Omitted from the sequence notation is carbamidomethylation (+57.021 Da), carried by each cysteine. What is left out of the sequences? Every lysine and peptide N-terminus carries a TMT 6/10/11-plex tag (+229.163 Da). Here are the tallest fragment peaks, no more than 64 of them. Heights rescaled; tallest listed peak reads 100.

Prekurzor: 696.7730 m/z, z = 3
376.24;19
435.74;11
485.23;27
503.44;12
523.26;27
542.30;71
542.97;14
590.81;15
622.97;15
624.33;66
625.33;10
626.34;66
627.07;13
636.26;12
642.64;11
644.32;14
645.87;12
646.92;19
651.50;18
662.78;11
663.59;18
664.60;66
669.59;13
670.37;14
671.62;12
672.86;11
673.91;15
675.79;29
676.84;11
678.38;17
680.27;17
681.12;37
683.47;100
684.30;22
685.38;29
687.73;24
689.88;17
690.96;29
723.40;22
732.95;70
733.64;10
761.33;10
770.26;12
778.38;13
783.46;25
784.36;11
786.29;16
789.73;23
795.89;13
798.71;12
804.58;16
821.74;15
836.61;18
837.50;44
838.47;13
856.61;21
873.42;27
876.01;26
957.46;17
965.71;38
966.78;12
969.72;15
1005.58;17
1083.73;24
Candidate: LKGLVNPANVTFK - 99%
Molecular formula: C89[13C]12H169N20[15N]3O23; Monoisotopic mass: 2087.3075 Da; Error: -5.0 ppm; Source protein: Acyl-protein thioesterase 1 (Lypla1, P70470); Taxon: Rattus norvegicus
Matched peaks:
- y(1), 376.24
- b(4)(2+), 435.74
- y(7)(2+), 503.44
- y(2), 523.26
- b(6)(2+), 542.30
- b(7)(2+), 590.81
- y(3), 624.33
- y(3) 13C, 625.33
- b(8)(2+), 626.34
- b(9)(2+), 683.47
- y(4), 723.40
- b(10)(2+), 732.95
- b(11)(2+), 783.46
- y(5), 837.50
- y(5) 13C, 838.47
- y(12)(2+), 873.42
- b(5), 969.72
- y(7), 1005.58
- b(6), 1083.73

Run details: The sample was taken from Rattus norvegicus. Liver homogenised, or plasma depleted of six abundant proteins; SDS denaturation, TCEP/iodoacetamide, acetone precipitation, trypsin/LysC digest, TMT labelling, high-pH reversed-phase fractionation into 8 fractions; nanoLC C18 75 cm, Orbitrap Fusion Lumos SPS-MS3. Recorded for this sample: strain: Han Wistar (RjHan:WI); time: 12 weeks on diet; diet: CDAA and CSAA animals mixed in one TMT plex. The peptides come from proteins digested with trypsin. The fragmentation method was CID, and the measurements were made on Orbitrap Fusion Lumos. Low-resolution MS/MS; allow 0.5 m/z on fragment masses.